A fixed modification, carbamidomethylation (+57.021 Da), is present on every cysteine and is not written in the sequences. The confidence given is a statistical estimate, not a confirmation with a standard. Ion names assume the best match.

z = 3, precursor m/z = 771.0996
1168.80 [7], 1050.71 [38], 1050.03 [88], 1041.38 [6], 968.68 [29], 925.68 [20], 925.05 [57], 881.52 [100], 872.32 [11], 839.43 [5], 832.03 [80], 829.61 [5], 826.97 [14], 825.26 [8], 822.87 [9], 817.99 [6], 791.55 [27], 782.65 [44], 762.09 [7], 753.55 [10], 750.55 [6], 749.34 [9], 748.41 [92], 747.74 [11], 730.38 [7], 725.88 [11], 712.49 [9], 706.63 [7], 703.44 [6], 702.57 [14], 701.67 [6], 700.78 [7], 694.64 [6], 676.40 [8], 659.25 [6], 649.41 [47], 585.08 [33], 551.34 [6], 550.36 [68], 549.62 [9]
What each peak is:
y5	550.36
y6	649.41
y7	748.41
y15²⁺	791.55
y16²⁺	826.97
y17³⁺	585.08
y18²⁺	925.05
y19²⁺	968.68
y20²⁺	1050.03
b6	659.25
b14²⁺	725.88
b15²⁺	782.65
b16²⁺	832.03
b17²⁺	881.52
y16-H2O²⁺	817.99
y13²⁺ or b7-H2O	712.49
y5 13C	551.34
y7 13C	749.34
Shortlist:
- IVYSPVAGTR[+6.0201]PSESIVVPGNTR[+6.0201], 0.99
Calculated mass: 2310.2735 Da; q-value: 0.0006; From protein: Collagen alpha-1(XII) chain (Col12a1, Q60847); Protein positions: 1968-1989; Precursor neutral mass: 2310.277 Da; Residues whose order the peaks leave open: I1-V2, G8-S14, P18-R22

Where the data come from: The biological source of the sample is Mus musculus. Protein cleavage by trypsin. The peptides were measured on LTQ Orbitrap. Expect fragment mass errors of up to 0.5 m/z.